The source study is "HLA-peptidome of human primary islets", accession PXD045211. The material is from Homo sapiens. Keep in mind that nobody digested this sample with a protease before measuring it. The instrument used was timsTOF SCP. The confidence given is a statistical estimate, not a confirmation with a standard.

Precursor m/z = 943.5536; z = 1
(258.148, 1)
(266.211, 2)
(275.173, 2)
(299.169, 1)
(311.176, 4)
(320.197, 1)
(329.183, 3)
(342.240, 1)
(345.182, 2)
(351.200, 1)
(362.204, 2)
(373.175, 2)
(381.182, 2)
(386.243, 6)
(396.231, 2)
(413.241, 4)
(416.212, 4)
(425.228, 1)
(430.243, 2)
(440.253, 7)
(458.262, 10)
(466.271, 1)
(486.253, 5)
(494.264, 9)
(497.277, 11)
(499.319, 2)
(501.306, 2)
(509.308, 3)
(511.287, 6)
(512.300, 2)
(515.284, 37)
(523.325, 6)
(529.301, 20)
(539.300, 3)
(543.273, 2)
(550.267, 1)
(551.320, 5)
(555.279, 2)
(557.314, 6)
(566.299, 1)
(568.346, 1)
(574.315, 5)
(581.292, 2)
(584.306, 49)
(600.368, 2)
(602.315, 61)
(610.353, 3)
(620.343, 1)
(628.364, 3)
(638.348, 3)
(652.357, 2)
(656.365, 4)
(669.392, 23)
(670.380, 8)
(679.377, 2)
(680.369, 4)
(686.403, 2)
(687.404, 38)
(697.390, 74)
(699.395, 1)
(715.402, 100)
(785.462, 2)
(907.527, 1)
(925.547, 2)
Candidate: SVAKESIPL
How sure: 0.90
Next best: KEISGSLIP (confidence 0.10)
Calculated monoisotopic mass: 942.5386 Da; Protein match: Cytosolic arginine sensor for mTORC1 subunit 2 (CASTOR2, A6NHX0); Position in protein: 14-22; Species: Homo sapiens; Measured neutral mass: 942.546 Da
Ions assigned (best match): 342.240 [y3] | 686.403 [y6] | 258.148 [b3] | 386.243 [b4] | 515.284 [b5] | 602.315 [b6] | 715.402 [b7] | 669.392 [y6-NH3] | 497.277 [b5-H2O] | 584.306 [b6-H2O] | 697.390 [b7-H2O] | 574.315 [a6] | 687.404 [a7] | 925.547 [precursor-H2O] | 311.176 [internal AKE-H2O] | 329.183 [internal AKE] | 345.182 [internal KES] | 416.212 [internal AKES] | 458.262 [internal KESI]